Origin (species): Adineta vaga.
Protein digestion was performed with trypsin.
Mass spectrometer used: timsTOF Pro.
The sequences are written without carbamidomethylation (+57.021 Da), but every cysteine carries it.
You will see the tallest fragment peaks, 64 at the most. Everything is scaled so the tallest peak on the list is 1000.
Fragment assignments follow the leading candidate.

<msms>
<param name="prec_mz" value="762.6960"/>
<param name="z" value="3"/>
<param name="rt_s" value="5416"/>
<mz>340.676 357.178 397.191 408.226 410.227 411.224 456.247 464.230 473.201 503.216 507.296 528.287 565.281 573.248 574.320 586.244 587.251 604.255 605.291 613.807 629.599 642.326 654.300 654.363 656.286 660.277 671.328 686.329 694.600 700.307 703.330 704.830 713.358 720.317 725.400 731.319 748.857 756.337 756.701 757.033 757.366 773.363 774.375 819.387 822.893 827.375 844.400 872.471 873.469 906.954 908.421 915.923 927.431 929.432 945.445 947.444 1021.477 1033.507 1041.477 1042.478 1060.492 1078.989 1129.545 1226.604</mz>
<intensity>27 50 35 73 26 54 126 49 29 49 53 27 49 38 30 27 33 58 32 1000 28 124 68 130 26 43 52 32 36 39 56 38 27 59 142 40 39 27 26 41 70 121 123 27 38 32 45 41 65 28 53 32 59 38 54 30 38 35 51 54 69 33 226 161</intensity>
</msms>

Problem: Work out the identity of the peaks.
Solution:
| m/z | ion |
|---|---|
| 408.226 | y_3 |
| 507.296 | y_4 |
| 654.363 | y_5 |
| 725.400 | y_6 |
| 872.471 | y_7 |
| 1129.545 | y_9 |
| 565.281 | y_9^2 |
| 1226.604 | y_10 |
| 613.807 | y_10^2 |
| 671.328 | y_11^2 |
| 757.366 | y_13^2 |
| 822.893 | y_14^2 |
| 915.923 | y_15^2 |
| 357.178 | b_3 |
| 456.247 | b_4 |
| 642.326 | b_5 |
| 773.363 | b_6 |
| 844.400 | b_7 |
| 945.445 | b_8 |
| 1060.492 | b_9 |
| 605.291 | y_10-17^2 |
| 748.857 | y_13-17^2 |
| 1021.477 | y_17-17^2 |
| 756.337 | b_6-17 |
| 827.375 | b_7-17 |
| 927.431 | b_8-18 |
| 1042.478 | b_9-18 |
| 756.701 | precursor-18^3 |
| 757.033 | precursor-17^3 |
| 573.248 | internal-PPCFA |
| 720.317 | internal-PPCFAF |

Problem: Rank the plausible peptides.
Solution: INEVWMATN(deam)PPCFAFVNFK
Confidence in the match: 0.99

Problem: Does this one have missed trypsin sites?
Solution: No, none.